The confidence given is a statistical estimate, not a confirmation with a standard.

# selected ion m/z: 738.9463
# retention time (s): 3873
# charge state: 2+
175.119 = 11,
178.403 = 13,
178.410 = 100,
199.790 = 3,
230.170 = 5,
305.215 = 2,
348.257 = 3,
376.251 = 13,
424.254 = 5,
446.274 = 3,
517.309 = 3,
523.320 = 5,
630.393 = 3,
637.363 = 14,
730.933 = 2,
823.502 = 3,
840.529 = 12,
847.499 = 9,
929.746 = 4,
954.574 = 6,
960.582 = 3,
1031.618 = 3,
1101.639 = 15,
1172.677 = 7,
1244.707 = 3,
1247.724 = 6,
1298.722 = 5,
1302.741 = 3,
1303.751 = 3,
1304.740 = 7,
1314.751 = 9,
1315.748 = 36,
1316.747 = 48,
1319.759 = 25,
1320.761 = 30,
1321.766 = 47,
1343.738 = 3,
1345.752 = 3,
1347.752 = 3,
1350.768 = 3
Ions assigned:
- 175.12: y1+
- 305.22: intact tag
- 348.26: a1+
- 376.25: b1+
- 446.27: y4+
- 517.31: y5+
- 523.32: b2+
- 630.39: y6+
- 637.36: b3+
- 823.50: y8-NH3+
- 840.53: y8+
- 847.50: b5+
- 954.57: y9+
- 960.58: b6+
- 1031.62: b7+
- 1101.64: y10+
Peptide call: (tmtpro)-AFNPLLAGTIR
How sure: near certain, 99%
Formula: C62[13C]7H114N16[15N]2O17 | Precursor error: -0.3 ppm | Cleavages seen: 7 of 10 | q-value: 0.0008 | Cleavage: one end was not made by the enzyme | Residues whose order the peaks leave open: P4-L5, G8-I10

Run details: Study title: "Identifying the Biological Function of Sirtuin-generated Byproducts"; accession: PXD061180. Species of origin: Homo sapiens. Experimental condition: strain: HCT116; material: cell lysate; extract: soluble fraction after 48-58 °C heat gradient; multiplexed treatments: water control, O-acetyl-ADP-ribose, ADP-ribose, nicotinamide, NAD, AMP (1 mM each). The sample was digested using trypsin. Data were collected with HCD fragmentation on Orbitrap Fusion Lumos.